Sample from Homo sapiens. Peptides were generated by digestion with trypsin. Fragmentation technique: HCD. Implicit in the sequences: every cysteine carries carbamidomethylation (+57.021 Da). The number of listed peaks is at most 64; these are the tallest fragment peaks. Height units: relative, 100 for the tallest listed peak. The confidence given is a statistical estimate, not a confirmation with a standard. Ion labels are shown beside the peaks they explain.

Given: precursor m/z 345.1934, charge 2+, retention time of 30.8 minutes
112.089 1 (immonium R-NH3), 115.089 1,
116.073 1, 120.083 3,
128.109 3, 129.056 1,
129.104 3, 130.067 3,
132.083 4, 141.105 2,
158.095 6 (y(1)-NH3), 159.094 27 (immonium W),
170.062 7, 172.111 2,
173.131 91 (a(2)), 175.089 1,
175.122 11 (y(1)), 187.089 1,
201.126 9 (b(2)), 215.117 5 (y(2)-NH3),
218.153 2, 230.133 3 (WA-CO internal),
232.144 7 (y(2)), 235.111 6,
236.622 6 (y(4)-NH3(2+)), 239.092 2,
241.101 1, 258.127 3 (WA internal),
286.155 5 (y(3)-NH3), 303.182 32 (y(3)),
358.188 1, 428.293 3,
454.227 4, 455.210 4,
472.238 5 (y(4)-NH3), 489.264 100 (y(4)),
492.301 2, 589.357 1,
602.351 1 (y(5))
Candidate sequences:
1. SLWAGR, probability 99%
Modified residues: none; Elemental formula: C31H48N10O8; Precursor mass error: +9.5 ppm; Explained intensity: 84%; Protein: GrpE protein homolog 2, mitochondrial (GRPEL2, Q8TAA5); Position in protein: 5-10; Taxon: Homo sapiens; Neutral mass: 688.372 Da